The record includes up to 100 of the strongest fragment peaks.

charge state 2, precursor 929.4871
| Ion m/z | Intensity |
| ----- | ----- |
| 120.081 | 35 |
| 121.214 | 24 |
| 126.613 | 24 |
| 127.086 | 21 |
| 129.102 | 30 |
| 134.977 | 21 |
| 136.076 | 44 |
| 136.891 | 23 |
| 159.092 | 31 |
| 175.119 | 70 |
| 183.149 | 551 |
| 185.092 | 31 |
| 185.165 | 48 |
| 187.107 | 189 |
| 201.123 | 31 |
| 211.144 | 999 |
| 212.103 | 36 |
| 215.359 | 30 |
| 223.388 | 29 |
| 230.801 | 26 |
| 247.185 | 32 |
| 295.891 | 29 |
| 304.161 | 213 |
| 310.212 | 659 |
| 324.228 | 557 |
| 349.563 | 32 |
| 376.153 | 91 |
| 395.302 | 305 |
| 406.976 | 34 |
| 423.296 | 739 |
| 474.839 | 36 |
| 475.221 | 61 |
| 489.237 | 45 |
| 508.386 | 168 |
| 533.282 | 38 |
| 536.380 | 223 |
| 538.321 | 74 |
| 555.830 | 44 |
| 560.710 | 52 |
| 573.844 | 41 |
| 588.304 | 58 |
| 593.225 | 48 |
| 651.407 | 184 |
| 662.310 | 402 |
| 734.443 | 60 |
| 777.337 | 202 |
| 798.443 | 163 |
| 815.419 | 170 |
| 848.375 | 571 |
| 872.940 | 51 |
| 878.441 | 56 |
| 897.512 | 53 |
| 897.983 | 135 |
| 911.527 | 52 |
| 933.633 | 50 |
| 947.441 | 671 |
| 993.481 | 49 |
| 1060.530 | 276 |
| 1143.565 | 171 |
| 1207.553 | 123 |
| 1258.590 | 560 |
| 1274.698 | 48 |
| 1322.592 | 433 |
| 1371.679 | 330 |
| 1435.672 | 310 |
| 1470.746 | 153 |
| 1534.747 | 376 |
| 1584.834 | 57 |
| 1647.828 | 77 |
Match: LPIVIDM[Oxidation]IVADTQEER
Posterior probability: 99%
Mods: oxidation on M7
Formula: C80H136N20O28S
Matched intensity: 85%
Protein match: Pyruvate, phosphate dikinase (THSYN_04510, A0A2K8U4G1)
Protein positions: 577-592
Organism: Candidatus Thiodictyon
Observed mass: 1856.960 Da
Order taken from the database: T12-E14
Labelled peaks: y1 at 175.119, a2 at 183.149, b2 at 211.144, y2 at 304.161, int PIV at 310.212, b3 at 324.228, int IDM[Oxidation] at 376.153, a4 at 395.302, b4 at 423.296, int VIDM[Oxidation] at 475.221, int IDM[Oxidation]I at 489.237, a5 at 508.386, b5 at 536.380, int PIVID at 538.321, b6 at 651.407, y5 at 662.310, b7-CH4SO at 734.443, y6 at 777.337, b7 at 798.443, y7 at 848.375, y15²⁺ at 872.940, b8 at 911.527, y8 at 947.441, y9 at 1060.530, y10-CH4SO at 1143.565, y10 at 1207.553, y11-CH4SO at 1258.590, y11 at 1322.592, y12-CH4SO at 1371.679, y12 at 1435.672, y13-CH4SO at 1470.746, y13 at 1534.747, y14 at 1647.828

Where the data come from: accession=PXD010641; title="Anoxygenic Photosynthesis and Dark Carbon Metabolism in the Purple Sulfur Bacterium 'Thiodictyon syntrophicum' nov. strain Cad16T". The sample material stems from Candidatus Thiodictyon syntrophicum str. Cad16. Recorded for this sample: strain: Cad16T; genome: GCA_002813775.1; material: cells from in situ dialysis bag culture; medium: autotrophic Pfennig's medium II; setting: Lake Cadagno chemocline, in situ. For digestion, trypsin was used. Measured on Q Exactive (HCD).